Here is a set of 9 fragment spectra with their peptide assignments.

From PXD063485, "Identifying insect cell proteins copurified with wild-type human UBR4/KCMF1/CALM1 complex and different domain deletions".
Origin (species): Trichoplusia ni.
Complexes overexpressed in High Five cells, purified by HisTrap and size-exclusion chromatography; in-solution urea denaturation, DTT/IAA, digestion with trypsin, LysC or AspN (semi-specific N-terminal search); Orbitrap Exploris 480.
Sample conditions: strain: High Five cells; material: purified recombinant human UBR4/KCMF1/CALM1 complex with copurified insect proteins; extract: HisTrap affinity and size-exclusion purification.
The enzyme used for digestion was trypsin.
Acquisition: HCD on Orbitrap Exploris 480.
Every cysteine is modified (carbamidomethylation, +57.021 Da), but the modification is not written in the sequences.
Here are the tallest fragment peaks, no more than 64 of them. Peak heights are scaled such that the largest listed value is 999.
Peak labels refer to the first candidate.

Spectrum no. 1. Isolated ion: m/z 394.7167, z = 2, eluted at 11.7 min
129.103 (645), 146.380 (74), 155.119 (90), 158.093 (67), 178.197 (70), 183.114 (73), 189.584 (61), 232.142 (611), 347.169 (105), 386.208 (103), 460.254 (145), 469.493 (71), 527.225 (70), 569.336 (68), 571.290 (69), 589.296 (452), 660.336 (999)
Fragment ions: 232.142 y2 | 347.169 y3 | 460.254 y4 | 589.296 y5 | 660.336 y6 | 158.093 y1-NH3 | 571.290 y5-H2O | 183.114 b2-NH3 | 386.208 precursor-NH3(2+)
ID: KAEIDGR (almost certain)

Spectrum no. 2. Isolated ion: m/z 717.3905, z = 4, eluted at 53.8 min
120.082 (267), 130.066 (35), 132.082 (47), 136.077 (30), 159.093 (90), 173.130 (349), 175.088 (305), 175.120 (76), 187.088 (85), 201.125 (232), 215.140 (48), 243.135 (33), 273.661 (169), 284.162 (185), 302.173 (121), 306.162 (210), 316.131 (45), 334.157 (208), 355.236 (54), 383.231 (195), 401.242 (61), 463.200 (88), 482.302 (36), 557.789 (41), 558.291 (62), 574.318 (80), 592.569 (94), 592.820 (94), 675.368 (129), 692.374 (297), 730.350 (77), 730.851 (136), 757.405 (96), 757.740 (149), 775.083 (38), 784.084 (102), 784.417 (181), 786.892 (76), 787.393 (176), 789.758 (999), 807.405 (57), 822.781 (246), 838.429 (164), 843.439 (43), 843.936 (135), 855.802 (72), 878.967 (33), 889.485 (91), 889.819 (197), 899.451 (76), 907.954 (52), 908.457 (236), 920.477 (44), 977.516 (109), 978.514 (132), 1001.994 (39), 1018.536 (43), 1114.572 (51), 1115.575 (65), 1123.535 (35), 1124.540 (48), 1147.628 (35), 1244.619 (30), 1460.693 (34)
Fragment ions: 175.120 y1 | 273.661 y4(2+) | 1147.628 y9 | 574.318 y9(2+) | 675.368 y11(2+) | 838.429 y14(2+) | 757.405 y19(3+) | 789.758 y20(3+) | 822.781 y21(3+) | 855.802 y22(3+) | 889.485 y23(3+) | 201.125 b2 | 302.173 b3 | 401.242 b4 | 284.162 b3-H2O | 383.231 b4-H2O | 482.302 b5-H2O | 173.130 a2 | 215.140 internal LT | 136.077 Y immonium | 757.740 y19(3+)+i | 889.819 y23(3+)+i
ID: SLTVVPPLLRDPNDTTPIYIDTNRR (highly likely)

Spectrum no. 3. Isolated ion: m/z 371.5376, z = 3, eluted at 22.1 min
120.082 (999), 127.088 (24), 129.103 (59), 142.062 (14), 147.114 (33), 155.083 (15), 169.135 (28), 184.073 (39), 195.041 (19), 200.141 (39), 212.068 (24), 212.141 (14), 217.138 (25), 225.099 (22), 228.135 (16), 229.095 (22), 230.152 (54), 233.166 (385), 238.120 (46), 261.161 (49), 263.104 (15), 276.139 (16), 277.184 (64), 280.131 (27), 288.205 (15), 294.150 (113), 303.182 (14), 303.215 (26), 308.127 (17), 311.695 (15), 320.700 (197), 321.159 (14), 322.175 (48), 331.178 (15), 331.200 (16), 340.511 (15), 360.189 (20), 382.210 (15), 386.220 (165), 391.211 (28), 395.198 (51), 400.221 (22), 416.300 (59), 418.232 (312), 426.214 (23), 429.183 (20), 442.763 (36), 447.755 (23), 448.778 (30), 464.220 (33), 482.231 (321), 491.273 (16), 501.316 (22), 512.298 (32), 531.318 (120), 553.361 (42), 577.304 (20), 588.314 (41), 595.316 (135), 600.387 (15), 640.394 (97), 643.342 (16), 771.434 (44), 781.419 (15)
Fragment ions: 147.114 y1 | 303.215 y2 | 416.300 y3 | 553.361 y4 | 277.184 y4(2+) | 640.394 y5 | 320.700 y5(2+) | 771.434 y6 | 386.220 y6(2+) | 442.763 y7(2+) | 229.095 b2 | 129.103 y1-H2O | 200.141 y3-NH3(2+) | 311.695 y5-H2O(2+) | 491.273 y8-NH3(2+) | 212.068 b2-NH3
ID: NNLMSHIRK (almost certain)

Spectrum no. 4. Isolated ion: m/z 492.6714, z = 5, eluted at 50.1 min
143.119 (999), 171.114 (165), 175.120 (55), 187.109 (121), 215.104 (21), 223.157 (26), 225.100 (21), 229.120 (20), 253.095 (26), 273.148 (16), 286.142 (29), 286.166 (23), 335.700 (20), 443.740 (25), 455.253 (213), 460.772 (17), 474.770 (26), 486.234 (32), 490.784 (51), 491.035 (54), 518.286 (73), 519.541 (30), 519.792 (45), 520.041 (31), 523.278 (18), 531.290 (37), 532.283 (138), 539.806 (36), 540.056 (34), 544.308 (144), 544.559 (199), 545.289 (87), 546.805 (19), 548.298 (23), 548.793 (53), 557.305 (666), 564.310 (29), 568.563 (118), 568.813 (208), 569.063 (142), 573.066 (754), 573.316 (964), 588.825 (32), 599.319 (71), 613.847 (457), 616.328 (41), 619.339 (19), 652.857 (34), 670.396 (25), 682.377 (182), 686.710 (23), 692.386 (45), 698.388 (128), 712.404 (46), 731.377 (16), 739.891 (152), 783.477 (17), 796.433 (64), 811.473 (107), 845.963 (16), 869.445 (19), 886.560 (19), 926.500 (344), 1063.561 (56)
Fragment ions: 175.120 y1 | 545.289 y4 | 273.148 y4(2+) | 616.328 y5 | 443.740 y7(2+) | 557.305 y9(2+) | 613.847 y10(2+) | 682.377 y11(2+) | 455.253 y11(3+) | 739.891 y12(2+) | 796.433 y13(2+) | 531.290 y13(3+) | 845.963 y14(2+) | 564.310 y14(3+) | 692.386 y17(3+) | 171.114 b2 | 286.142 b3 | 869.445 y7-NH3 | 548.793 y9-NH3(2+) | 731.377 y12-NH3(2+) | 539.806 b10-H2O(2+) | 143.119 a2 | 187.109 internal DV-CO | 215.104 internal DV | 225.100 internal DH-CO | 229.120 internal LD | 253.095 internal DH | 486.234 internal DVDR
ID: GLDVDRLVIDHIQVNRAPCLR (almost certain)

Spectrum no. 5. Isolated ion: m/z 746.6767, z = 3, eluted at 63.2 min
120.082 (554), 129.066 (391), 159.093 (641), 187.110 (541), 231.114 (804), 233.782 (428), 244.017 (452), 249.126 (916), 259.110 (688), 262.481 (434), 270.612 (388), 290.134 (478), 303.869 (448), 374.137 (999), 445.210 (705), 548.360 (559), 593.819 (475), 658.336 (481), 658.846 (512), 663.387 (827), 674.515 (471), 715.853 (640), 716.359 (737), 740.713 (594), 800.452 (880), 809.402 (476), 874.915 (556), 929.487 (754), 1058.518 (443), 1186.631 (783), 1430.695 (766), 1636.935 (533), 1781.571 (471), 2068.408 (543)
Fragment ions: 548.360 y4 | 663.387 y5 | 800.452 y6 | 929.487 y7 | 1186.631 y10 | 593.819 y10(2+) | 658.336 y11(2+) | 1430.695 y12 | 715.853 y12(2+) | 259.110 b2-H2O | 374.137 b3-H2O | 249.126 a2 | 120.082 F immonium | 159.093 W immonium | 716.359 y12(2+)+i
ID: EFDVMWDEGSLEHDFLIR (highly likely)

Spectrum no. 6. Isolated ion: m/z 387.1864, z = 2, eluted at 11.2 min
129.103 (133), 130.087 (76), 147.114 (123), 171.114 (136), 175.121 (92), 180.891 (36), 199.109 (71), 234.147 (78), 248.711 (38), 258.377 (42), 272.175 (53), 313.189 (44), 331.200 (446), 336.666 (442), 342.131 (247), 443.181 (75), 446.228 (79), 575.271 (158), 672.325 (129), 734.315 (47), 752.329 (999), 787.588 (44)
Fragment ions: 147.114 y1 | 234.147 y2 | 331.200 y3 | 446.228 y4 | 575.271 y5 | 672.325 y6 | 336.666 y6(2+) | 199.109 b2 | 443.181 b4 | 129.103 y1-H2O | 130.087 y1-NH3 | 313.189 y3-H2O | 171.114 a2 | 342.131 internal PED
ID: TPEDPSK (almost certain)

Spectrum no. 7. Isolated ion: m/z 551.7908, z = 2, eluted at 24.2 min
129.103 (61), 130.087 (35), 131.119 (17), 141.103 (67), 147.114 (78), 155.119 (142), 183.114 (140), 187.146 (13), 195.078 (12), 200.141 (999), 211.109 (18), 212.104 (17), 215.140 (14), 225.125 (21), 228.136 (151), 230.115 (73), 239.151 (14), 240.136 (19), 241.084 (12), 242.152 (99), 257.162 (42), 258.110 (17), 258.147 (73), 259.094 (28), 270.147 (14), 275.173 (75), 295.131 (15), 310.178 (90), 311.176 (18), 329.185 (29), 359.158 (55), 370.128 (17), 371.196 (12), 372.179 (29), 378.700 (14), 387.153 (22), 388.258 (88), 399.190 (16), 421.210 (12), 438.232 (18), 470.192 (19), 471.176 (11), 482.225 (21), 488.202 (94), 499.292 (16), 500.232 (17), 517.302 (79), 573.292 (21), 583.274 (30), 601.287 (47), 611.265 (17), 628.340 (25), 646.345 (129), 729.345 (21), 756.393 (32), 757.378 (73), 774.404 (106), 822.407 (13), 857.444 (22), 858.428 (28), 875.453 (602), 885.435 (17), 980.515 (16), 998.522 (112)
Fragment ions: 147.114 y1 | 275.173 y2 | 388.258 y3 | 517.302 y4 | 646.345 y5 | 774.404 y6 | 875.453 y7 | 438.232 y7(2+) | 228.136 b2 | 329.185 b3 | 129.103 y1-H2O | 130.087 y1-NH3 | 257.162 y2-H2O | 258.147 y2-NH3 | 499.292 y4-H2O | 628.340 y5-H2O | 756.393 y6-H2O | 757.378 y6-NH3 | 378.700 y6-H2O(2+) | 857.444 y7-H2O | 858.428 y7-NH3 | 211.109 b2-NH3 | 311.176 b3-H2O | 200.141 a2 | 187.146 internal IT-CO | 212.104 internal TQ-H2O | 215.140 internal IT | 230.115 internal TQ | 241.084 internal EE-H2O | 242.152 internal LQ | 258.110 internal QE | 259.094 internal EE | 359.158 internal TQE | 371.196 internal ELQ | 372.179 internal EEL | 387.153 internal QEE | 488.202 internal TQEE
ID: NITQEELQK (almost certain)

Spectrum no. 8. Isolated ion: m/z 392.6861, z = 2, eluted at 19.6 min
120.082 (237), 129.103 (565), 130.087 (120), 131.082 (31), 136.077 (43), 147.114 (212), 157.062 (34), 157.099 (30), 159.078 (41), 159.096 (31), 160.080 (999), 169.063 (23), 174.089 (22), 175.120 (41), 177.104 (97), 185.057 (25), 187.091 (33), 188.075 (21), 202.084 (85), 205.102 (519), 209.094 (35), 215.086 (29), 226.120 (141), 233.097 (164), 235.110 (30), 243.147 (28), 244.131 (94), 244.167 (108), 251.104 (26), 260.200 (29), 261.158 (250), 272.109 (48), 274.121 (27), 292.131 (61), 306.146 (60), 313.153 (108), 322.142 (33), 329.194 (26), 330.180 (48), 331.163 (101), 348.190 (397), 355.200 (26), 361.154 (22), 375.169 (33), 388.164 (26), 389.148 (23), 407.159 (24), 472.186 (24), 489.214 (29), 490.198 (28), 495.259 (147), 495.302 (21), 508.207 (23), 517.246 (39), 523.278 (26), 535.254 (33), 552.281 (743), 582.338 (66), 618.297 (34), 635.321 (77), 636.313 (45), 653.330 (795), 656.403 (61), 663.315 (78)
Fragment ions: 147.114 y1 | 261.158 y2 | 348.190 y3 | 495.259 y4 | 552.281 y5 | 653.330 y6 | 233.097 b2 | 129.103 y1-H2O | 130.087 y1-NH3 | 243.147 y2-H2O | 244.131 y2-NH3 | 330.180 y3-H2O | 331.163 y3-NH3 | 535.254 y5-NH3 | 635.321 y6-H2O | 215.086 b2-H2O | 272.109 b3-H2O | 205.102 a2 | 131.082 internal TG-CO | 159.078 internal TG | 174.089 internal SN-CO | 202.084 internal SN | 235.110 internal FS | 274.121 internal GFS-H2O | 292.131 internal GFS | 306.146 internal TGF | 120.082 F immonium
ID: MTGFSNK (almost certain)

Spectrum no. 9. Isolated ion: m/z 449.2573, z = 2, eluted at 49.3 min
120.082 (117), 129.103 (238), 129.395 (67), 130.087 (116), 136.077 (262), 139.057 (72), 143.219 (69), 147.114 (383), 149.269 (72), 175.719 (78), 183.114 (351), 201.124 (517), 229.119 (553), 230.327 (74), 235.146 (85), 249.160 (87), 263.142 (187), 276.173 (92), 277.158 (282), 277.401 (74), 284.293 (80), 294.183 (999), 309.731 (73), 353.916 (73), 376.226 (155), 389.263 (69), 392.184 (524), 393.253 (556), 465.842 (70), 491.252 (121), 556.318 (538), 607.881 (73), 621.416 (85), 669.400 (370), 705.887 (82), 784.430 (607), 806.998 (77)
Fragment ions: 147.114 y1 | 294.183 y2 | 393.253 y3 | 556.318 y4 | 669.400 y5 | 784.430 y6 | 229.119 b2 | 129.103 y1-H2O | 130.087 y1-NH3 | 276.173 y2-H2O | 277.158 y2-NH3 | 376.226 y3-NH3 | 201.124 a2 | 235.146 internal YV-CO | 263.142 internal YV | 392.184 internal DIY | 491.252 internal DIYV | 120.082 F immonium | 136.077 Y immonium
ID: LDIYVFK (almost certain)